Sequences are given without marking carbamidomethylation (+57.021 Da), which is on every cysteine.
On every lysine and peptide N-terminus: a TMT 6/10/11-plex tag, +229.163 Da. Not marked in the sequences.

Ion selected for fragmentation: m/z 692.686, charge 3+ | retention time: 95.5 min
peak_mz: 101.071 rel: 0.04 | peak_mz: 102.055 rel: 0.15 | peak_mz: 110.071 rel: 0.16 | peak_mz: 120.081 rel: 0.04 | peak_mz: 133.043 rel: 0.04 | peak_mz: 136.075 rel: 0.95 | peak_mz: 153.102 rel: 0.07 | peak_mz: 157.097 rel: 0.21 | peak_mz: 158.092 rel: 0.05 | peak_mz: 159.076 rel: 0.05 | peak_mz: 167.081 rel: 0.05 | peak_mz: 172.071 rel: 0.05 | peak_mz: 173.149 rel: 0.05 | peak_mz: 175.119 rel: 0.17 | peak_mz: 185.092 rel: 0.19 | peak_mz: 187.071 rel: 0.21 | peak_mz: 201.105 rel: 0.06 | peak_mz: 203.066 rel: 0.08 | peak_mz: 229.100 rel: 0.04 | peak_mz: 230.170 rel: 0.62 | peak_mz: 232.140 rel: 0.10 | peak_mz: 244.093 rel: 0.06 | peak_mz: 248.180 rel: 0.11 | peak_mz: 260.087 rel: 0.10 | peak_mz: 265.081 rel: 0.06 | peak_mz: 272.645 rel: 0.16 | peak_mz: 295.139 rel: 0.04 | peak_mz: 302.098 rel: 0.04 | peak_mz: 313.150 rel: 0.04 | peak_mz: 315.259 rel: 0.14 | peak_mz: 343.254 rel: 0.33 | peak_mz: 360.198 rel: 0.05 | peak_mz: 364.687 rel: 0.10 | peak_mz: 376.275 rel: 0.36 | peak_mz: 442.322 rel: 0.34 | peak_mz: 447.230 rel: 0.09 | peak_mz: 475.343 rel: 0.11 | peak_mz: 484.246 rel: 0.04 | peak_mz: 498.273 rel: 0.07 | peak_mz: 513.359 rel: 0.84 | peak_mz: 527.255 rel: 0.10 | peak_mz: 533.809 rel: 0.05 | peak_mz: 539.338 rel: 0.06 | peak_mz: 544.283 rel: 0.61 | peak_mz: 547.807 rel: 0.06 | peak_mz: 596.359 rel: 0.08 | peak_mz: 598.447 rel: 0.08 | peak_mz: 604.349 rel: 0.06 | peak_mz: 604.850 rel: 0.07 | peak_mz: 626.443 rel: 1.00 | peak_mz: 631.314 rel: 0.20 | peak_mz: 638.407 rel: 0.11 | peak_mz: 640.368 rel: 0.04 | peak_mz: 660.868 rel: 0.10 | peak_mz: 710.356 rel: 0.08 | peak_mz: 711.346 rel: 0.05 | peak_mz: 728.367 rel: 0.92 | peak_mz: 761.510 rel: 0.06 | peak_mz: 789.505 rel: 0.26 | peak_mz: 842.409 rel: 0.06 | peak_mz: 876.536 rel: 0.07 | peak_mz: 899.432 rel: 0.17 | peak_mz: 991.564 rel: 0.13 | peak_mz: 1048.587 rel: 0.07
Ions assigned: b4 (626.44) | immonium Y (136.08) | y7 (728.37) | b3 (513.36) | whole tag (230.17) | y5 (544.28) | b2 (442.32) | b1 (343.25) | b5 (789.51) | internal GE (187.07) | internal PS-CO (157.10) | y6 (631.31) | internal PS (185.09) | y1 (175.12) | y9 (899.43) | y5²⁺ (272.65) | immonium E (102.06) | a1 (315.26) | b7 (991.56) | y2 (232.14) | internal SDG (260.09) | y7²⁺ (364.69) | y5-NH3 (527.26) | y4 (447.23) | a4 (598.45) | internal SD (203.07) | y7-H2O (710.36) | b8 (1048.59) | b6 (876.54) | a5 (761.51) | y8 (842.41) | internal GEG (244.09) | y7-NH3 (711.35) | y3 (360.20) | internal GE-CO (159.08) | y1-NH3 (158.09) | internal PS-H2O (167.08) | internal GN (172.07) | internal PSQ (313.15) | internal DGE (302.10) | immonium Q (101.07) | internal PSQ-H2O (295.14)
Sequence: IVALYSDGEGNPSPSQGR (99%)
PTMs: only the fixed ones; Chemical formula: C86[13C]4H143N24[15N]O31; Calculated monoisotopic mass: 2075.0486 Da; Explained intensity: 83%; Backbone bonds with an ion: 17 of 17; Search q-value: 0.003; Peptide ends: one end was not made by the enzyme

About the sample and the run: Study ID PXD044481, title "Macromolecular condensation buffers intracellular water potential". The sample was prepared from Mus musculus. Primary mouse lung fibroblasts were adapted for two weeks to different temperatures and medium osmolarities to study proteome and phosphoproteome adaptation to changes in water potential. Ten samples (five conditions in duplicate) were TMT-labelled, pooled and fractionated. Sample details: material: primary lung fibroblasts; tmt channels: control, hypoosmotic, hyperosmotic, low temperature, high temperature (duplicates) mixed in one run. The digesting enzyme was trypsin. Mass spectrometer: Q Exactive. Fragmentation method: HCD.